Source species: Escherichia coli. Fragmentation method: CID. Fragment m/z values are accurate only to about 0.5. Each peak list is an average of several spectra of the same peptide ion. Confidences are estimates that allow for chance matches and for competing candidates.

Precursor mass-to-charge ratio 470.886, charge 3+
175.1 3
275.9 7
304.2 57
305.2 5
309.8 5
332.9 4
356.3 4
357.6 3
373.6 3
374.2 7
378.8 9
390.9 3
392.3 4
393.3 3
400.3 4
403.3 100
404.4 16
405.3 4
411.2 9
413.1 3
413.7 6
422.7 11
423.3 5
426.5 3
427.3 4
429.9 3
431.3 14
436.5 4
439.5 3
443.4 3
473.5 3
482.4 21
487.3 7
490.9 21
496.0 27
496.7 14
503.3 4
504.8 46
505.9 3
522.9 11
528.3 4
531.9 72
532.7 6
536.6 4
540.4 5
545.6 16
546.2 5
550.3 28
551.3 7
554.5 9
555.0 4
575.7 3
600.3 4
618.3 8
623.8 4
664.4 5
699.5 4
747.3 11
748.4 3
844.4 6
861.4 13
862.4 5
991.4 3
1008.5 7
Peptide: FAHFDENFVER
Match probability: 99%
Could also be: none
Modifications: none
Elemental formula: C65H87N17O19
Matched intensity: 59%
Residues the ladder does not order: F1-H3
Fragment matches: y1 = 175.1; y2 = 304.2; b5^2 = 309.8; y5^2 = 332.9; b3 = 356.3; b6^2 = 374.2; y3 = 403.3; y3+i = 404.4; b7^2 = 431.3; b8-18^2 = 496.0; b4 = 503.3; b8^2 = 504.8; y8^2 = 528.3; b9-18^2 or b9-17^2 = 545.6; y4 = 550.3; y4+i = 551.3; b9^2 = 554.5; b5-18 = 600.3; b5 = 618.3; y5 = 664.4; b6 = 747.3; b6+i = 748.4; b7-17 = 844.4; b7 = 861.4; b7+i = 862.4; b8-17 = 991.4; b8 = 1008.5